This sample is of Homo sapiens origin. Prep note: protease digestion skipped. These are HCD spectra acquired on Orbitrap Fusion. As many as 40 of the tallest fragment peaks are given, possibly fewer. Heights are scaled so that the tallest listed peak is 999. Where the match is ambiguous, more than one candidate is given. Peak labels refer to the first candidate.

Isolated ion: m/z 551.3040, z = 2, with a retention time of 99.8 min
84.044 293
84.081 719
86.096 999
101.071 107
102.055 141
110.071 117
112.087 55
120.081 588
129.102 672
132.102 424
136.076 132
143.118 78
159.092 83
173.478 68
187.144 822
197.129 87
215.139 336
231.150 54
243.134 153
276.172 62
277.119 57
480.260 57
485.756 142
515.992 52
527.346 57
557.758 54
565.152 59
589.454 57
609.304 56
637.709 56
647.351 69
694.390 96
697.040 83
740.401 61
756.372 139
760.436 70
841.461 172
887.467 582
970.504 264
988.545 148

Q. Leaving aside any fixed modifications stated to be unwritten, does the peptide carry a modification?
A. Negative.

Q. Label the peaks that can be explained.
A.
86.096	imm. L/I
187.144	a2+
84.081	imm. K-NH3
120.081	imm. F
887.467	y7+
132.102	y1+
215.139	b2+
84.044	imm. E-H2O
970.504	b8+
841.461	b7+
243.134	y2-H2O+
485.756	b8++
102.055	imm. E
694.390	b6+
197.129	b2-H2O+
276.172	int(FK)
740.401	y6+
277.119	int(FE)
480.260	int(FKGF)

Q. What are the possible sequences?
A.
* TLFKGFFEL [firm, 99%]

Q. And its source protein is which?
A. Aspartyl aminopeptidase (DNPEP, Q9ULA0), residues 466 to 474.

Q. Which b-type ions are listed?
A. b2, b6, b7 and b8.